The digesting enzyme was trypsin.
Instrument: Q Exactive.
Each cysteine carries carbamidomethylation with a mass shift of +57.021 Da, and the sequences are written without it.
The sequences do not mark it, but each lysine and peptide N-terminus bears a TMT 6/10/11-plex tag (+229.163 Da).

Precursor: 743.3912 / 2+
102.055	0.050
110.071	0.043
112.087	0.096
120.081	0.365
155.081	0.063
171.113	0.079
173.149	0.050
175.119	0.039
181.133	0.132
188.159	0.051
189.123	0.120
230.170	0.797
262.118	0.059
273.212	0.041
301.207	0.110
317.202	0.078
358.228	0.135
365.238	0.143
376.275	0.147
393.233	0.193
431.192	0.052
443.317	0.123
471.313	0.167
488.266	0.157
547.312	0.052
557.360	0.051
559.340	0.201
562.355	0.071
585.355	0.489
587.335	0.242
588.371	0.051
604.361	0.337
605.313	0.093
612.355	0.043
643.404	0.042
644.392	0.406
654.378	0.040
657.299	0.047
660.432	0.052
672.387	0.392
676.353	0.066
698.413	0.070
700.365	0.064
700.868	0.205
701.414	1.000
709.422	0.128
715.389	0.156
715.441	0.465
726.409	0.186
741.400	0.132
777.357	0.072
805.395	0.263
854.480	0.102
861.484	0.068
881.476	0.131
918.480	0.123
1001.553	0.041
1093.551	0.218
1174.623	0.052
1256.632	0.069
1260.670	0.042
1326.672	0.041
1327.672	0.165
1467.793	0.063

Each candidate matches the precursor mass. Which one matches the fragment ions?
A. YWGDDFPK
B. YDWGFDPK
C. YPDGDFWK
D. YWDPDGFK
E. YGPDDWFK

It's C: YPDGDFWK. Tally of matched b and y ions: 3 for A, 3 for B, 8 for C, 3 for D and 6 for E.

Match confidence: 0.98
Fragment matches: imm(F) 120.08 | whole tag 230.17 | a1 365.24 | y1 376.28 | b1 393.23 | y2 562.36 | b3 605.31 | y3 709.42 | b5 777.36 | y5 881.48 | y7 1093.55